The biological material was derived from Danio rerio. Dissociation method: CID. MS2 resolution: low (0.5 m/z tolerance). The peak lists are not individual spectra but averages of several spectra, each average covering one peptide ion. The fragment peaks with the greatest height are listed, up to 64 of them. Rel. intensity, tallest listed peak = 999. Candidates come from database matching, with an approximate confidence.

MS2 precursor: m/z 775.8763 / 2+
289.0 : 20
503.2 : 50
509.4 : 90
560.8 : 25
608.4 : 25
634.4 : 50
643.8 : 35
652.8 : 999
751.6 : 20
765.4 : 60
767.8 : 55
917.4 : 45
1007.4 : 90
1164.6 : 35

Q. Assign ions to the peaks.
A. 289.0 -> y3 +GGR, 503.2 -> y5 +DV, 634.4 -> y6 +M, 765.4 -> y7 +M, 1007.4 -> y10 +GGQ, 560.8 -> y11^2 +L, 652.8 -> y13^2 +PS, 917.4 -> b9, 643.8 -> y13-H2O^2

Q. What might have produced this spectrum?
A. FVPSLGGQMMDVGGR (99%)

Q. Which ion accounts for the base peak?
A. What appears at m/z 652.8 is y13^2, namely the last 13 residues (PSLGGQMMDVGGR), charge 2+.

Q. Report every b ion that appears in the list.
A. b9.

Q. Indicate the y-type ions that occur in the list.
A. y3, y5, y6, y7, y10, y11 and y13.